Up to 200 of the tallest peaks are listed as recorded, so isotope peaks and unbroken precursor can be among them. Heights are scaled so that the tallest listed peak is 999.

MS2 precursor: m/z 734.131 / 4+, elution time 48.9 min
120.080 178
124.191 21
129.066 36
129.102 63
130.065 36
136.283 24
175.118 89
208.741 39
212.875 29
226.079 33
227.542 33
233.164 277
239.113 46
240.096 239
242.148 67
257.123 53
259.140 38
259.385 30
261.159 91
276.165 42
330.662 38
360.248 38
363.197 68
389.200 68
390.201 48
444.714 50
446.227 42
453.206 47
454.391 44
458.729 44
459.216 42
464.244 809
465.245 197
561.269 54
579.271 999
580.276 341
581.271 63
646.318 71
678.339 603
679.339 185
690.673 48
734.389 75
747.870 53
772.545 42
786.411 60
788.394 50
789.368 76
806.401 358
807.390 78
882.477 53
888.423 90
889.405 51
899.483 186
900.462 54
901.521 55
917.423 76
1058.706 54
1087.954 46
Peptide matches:
- FLEQQNQVLQTKWELLQQVDTSTR with an M+1 precursor (confidence 90%)
Elemental formula: C129H206N36O42
From protein: Keratin, type II cytoskeletal 1 (KRT1, P04264)
Organism: Homo sapiens
Measured neutral mass: 2932.495 Da (M+1 peak)
Residues whose order the peaks leave open: F1-L2, E3-Q5, N6-Q7, V8-Q17
What each peak is: 120.080 -> Imm-F | 175.118 -> y1 | 233.164 -> a2 | 242.148 -> LQ internal | 257.123 -> QQ internal | 259.140 -> y2-NH3 | 261.159 -> b2 | 276.165 -> y2 | 363.197 -> y3 | 458.729 -> y8-H2O(2+) | 459.216 -> y8-NH3(2+) | 464.244 -> y4 | 465.245 -> y4 13C | 579.271 -> y5 | 580.276 -> y5 13C | 646.318 -> b5 | 678.339 -> y6 | 679.339 -> y6 13C | 788.394 -> y7-H2O | 789.368 -> y7-NH3 | 806.401 -> y7 | 888.423 -> b7 | 917.423 -> y8-NH3

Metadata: The biological material was derived from Homo sapiens. Enzyme used for proteolysis: trypsin. How were the ions fragmented? By HCD.